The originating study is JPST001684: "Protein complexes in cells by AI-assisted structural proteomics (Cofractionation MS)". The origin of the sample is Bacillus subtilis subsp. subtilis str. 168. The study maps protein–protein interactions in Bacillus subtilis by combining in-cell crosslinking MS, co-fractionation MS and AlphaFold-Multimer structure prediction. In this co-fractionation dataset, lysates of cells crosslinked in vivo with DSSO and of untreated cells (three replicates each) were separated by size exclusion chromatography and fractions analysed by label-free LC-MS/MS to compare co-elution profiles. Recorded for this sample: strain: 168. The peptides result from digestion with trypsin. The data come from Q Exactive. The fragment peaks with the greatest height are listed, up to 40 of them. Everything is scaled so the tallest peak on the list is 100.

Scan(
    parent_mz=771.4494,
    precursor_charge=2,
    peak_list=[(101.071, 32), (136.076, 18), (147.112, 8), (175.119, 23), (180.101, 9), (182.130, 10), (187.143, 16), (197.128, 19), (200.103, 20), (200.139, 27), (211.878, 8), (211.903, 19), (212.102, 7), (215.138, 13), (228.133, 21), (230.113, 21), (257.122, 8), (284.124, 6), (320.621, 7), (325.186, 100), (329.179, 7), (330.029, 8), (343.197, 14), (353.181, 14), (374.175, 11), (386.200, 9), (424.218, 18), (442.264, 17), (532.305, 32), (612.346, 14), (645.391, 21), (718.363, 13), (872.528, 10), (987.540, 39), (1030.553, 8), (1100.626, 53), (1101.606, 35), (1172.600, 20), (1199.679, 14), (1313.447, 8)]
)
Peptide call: ITQVLDNIISNALK (99%)
Mods: none | Theoretical neutral mass: 1540.8825 Da | Error: +1.2 ppm | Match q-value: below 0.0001 | Source protein: Sensor histidine kinase WalK (walK, Q45614) | Location: 493-506 | Neutral mass: 1540.884 Da | Order not shown by the fragments: I1-T2, D6-I8, S10-L13
Identified fragments: 101.071 (imm. Q), 147.112 (y1), 187.143 (a2), 197.128 (b2-H2O), 200.139 (internal-QV-CO), 212.102 (internal-TQ-H2O), 215.138 (b2), 228.133 (internal-QV), 230.113 (internal-TQ), 325.186 (b3-H2O), 329.179 (internal-TQV), 343.197 (b3), 386.200 (internal-ISNA), 442.264 (b4), 532.305 (y5), 645.391 (y6), 987.540 (y9), 1100.626 (y10)